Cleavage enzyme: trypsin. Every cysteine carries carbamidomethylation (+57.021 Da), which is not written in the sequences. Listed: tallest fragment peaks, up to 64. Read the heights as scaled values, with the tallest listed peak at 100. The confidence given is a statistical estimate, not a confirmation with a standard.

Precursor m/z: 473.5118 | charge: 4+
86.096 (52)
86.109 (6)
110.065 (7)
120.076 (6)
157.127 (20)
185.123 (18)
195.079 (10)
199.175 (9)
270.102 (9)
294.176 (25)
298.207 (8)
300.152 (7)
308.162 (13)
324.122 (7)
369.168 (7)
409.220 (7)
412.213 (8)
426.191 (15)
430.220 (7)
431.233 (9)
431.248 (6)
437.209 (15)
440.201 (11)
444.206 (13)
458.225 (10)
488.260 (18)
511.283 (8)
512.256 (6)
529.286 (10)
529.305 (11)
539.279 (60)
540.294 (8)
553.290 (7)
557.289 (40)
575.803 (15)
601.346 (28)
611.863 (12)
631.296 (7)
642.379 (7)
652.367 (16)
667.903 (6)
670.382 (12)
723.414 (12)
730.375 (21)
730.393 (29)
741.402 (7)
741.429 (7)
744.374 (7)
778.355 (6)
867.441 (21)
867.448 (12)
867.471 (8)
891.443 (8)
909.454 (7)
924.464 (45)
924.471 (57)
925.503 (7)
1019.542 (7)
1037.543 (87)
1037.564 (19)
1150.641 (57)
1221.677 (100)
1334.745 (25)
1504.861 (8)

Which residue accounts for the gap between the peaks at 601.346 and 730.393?
The gap is 129.047, which matches glutamate (E), residue mass 129.043.

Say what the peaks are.
294.176  y2
431.233  y3
488.260  y4
601.346  y5
730.393  y6
867.448  y7
924.471  y8
1037.543  y9
1150.641  y10
1221.677  y11
1334.745  y12
1504.861  y14
444.206  b5
557.289  b6
670.382  b7
741.402  b8
1019.542  y9-H2O
426.191  b5-H2O
539.279  b6-H2O
652.367  b7-H2O
723.414  b8-H2O
642.379  a7
300.152  EGL internal
86.096  immonium L/I

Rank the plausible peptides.
VGTEGLLAILGHELGHFK [0.99]

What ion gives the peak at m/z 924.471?
The annotation at m/z 924.471 is y8, which stands for the last 8 residues (GHELGHFK), charge 1+.